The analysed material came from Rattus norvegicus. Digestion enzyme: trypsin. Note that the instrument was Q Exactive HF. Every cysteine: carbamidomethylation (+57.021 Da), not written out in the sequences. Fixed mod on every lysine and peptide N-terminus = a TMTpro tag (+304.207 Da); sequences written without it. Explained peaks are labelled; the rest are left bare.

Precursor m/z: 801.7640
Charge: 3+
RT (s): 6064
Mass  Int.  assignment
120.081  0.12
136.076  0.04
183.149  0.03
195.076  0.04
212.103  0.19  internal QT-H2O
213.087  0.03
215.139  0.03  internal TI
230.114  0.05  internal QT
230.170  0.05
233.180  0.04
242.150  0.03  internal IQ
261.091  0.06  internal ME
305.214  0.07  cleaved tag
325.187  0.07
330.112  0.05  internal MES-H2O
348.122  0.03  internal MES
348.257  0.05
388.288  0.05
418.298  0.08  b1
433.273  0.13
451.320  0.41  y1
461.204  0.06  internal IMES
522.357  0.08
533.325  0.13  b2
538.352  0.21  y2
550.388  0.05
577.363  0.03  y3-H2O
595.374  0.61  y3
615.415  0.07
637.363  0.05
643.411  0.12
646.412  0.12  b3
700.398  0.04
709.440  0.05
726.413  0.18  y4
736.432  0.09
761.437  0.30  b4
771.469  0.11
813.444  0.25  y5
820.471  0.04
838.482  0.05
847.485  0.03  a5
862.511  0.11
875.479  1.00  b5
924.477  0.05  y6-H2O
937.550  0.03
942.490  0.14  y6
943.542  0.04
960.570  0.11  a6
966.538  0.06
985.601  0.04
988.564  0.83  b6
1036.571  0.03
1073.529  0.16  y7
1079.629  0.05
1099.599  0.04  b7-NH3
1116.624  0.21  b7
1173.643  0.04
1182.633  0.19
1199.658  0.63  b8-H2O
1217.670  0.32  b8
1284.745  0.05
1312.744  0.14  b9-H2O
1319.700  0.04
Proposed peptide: IDLDNIQTIMESMGSK - 99%
PTMs: only the fixed ones
Chemical formula: C90[13C]14H177N21[15N]4O34S2
Error: +0.8 ppm
Bond coverage: 15 of 15
Neutral mass: 2402.270 Da
Residues the ladder does not order: none